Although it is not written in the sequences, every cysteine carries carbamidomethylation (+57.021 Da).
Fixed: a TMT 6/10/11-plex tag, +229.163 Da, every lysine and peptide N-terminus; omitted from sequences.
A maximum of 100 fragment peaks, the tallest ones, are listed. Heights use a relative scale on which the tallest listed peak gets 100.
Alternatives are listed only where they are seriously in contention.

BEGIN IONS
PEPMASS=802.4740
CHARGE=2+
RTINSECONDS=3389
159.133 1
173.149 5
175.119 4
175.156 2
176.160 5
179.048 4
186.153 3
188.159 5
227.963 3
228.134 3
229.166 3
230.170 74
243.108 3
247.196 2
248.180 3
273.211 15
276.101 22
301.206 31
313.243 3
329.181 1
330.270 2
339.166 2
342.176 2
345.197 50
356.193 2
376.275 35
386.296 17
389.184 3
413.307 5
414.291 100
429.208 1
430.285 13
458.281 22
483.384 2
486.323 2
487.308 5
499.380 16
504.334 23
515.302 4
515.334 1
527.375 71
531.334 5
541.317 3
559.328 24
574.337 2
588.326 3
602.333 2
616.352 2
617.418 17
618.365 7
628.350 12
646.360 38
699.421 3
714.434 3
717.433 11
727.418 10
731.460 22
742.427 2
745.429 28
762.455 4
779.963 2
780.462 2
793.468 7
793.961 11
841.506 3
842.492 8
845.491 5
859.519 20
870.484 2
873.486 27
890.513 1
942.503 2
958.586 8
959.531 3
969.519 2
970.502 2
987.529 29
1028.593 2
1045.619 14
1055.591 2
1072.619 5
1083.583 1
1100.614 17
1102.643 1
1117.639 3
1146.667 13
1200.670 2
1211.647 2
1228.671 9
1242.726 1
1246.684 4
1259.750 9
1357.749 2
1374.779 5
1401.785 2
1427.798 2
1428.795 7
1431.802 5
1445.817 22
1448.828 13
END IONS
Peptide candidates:
#1 DLTSVQNLQK, 99%
Chemical formula: C64[13C]8H124N16[15N]2O22
Precursor mass error: -0.8 ppm
Share of listed intensity explained: 59%
Stretches of unproven order: none
Assignments: y1 at 376.28, y2 at 504.33, y3 at 617.42, y4 at 731.46, y5 at 859.52, y6 at 958.59, y7 at 1045.62, y8 at 1146.67, y9 at 1259.75, b1 at 345.20, b2 at 458.28, b3 at 559.33, b4 at 646.36, b5 at 745.43, b6 at 873.49, b7 at 987.53, b8 at 1100.61, b9 at 1228.67, y2-H2O at 486.32, y2-NH3 at 487.31, y4-NH3 at 714.43, y5-NH3 at 842.49, y7-NH3 at 1028.59, y9-NH3 at 1242.73, b3-H2O at 541.32, b4-H2O at 628.35, b5-H2O at 727.42, b7-H2O at 969.52, b7-NH3 at 970.50, b8-NH3 at 1083.58, b9-NH3 at 1211.65, a2 at 430.29, a3 at 531.33, a4 at 618.37, a5 at 717.43, a6 at 845.49, a7 at 959.53, a8 at 1072.62, a9 at 1200.67, precursor-H2O++ at 793.47, precursor-NH3++ at 793.96, internal VQ at 228.13, internal QN at 243.11, internal VQN at 342.18, internal QNL at 356.19, internal SVQN at 429.21, intact tag at 230.17

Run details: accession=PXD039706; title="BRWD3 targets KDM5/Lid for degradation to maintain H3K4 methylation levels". The origin of the sample is Drosophila melanogaster. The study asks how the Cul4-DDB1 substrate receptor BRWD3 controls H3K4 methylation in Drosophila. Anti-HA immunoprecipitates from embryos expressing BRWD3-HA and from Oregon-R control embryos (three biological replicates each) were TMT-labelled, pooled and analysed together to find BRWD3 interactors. Conditions of this sample: material: embryos; time: 18-24 h after egg laying; extract: anti-HA immunoprecipitation; mixed conditions: BRWD3-HA IP and Oregon-R control IP, 3 replicates each. Proteolytic enzyme: trypsin. The instrument was Orbitrap Fusion, and the fragmentation method was HCD.